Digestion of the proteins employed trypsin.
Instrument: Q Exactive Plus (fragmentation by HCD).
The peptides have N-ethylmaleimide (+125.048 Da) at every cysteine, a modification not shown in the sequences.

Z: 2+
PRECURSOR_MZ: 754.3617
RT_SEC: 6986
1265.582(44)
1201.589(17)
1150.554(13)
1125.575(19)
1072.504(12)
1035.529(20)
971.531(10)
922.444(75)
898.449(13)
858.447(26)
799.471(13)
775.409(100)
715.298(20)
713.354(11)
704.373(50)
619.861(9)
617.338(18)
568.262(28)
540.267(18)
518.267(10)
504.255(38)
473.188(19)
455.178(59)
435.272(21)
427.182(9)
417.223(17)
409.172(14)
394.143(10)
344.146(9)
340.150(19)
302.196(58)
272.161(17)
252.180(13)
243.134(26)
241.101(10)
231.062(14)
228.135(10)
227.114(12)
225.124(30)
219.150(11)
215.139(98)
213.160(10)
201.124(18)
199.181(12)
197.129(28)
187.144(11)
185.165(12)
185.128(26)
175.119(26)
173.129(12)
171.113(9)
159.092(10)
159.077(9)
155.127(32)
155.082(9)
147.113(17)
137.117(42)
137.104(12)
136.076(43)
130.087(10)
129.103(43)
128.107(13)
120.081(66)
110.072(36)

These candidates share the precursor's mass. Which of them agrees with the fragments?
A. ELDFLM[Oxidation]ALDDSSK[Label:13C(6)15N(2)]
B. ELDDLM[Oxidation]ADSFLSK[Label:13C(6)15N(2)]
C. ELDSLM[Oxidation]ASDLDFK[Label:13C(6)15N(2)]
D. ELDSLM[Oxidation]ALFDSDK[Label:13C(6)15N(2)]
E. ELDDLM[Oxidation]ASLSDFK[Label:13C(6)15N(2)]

ELDDLM[Oxidation]ASLSDFK[Label:13C(6)15N(2)], choice E.

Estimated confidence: 99%
Identified fragments: {"775.409": "y7", "215.139": "a2", "922.444": "y8", "120.081": "imm. F", "455.178": "b4-H2O", "302.196": "y2", "704.373": "y6", "1265.582": "y11", "137.117": "y1-H2O", "504.255": "y4", "155.127": "y1", "225.124": "b2-H2O", "568.262": "b5-H2O", "858.447": "y8-CH4SO", "243.134": "b2", "715.298": "b6-H2O", "1035.529": "y9", "473.188": "b4", "340.150": "b3-H2O", "201.124": "SL internal", "617.338": "y5", "1201.589": "y11-CH4SO", "272.161": "ASL internal", "417.223": "y3", "231.062": "DD internal", "1150.554": "y10", "173.129": "SL-CO internal", "971.531": "y9-CH4SO", "518.267": "y9++", "344.146": "LDD internal", "159.077": "AS internal"}